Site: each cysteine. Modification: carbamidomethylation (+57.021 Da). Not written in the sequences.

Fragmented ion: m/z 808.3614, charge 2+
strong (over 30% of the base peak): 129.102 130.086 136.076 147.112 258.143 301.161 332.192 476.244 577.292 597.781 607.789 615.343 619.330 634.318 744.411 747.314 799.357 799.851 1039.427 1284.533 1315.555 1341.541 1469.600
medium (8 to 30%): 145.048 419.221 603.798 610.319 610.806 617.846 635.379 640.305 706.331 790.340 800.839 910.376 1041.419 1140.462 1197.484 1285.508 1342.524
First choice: GSRPMSMYETGSGQK
Confidence: firm
Mods: none
Calculated mass: 1614.7130 Da
Explained intensity: 64%
Backbone bonds with an ion: 9 of 14
Protein match: ARF GTPase-activating protein GIT2 (GIT2, Q14161)
Position in protein: 509-523
Protein's organism: Homo sapiens
Measured neutral mass: 1614.708 Da
Order not fixed by the main ion series: G1-R3, P4-M7
Annotated peaks:
- y1-H2O, 129.102
- y1-NH3, 130.086
- imm. Y, 136.076
- y1, 147.112
- y2-NH3, 258.143
- b3, 301.161
- y3, 332.192
- y4, 419.221
- y5, 476.244
- y6, 577.292
- y7, 706.331
- b7, 747.314
- precursor-H2O^2+, 799.357
- precursor-NH3^2+, 799.851
- b8, 910.376
- b9, 1039.427
- b10, 1140.462
- b11, 1197.484
- b12, 1284.533
- y12, 1315.555
- b13, 1341.541
- b14, 1469.600

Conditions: Species sampled: Homo sapiens. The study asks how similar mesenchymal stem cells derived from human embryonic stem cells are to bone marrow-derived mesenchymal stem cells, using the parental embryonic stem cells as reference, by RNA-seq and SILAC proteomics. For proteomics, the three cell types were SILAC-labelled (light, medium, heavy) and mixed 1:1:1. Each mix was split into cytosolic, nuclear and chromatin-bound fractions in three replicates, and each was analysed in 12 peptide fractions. The sample: material: cultured cells; method: SILAC triplex (light, medium, heavy), Q Exactive HCD DDA; mixed cell types: embryonic stem cells, embryonic stem cell-derived MSC, bone marrow-derived MSC; extract: cytosolic protein fraction; fraction: 12. Proteins were subjected to digestion with trypsin. Fragmentation was carried out by HCD.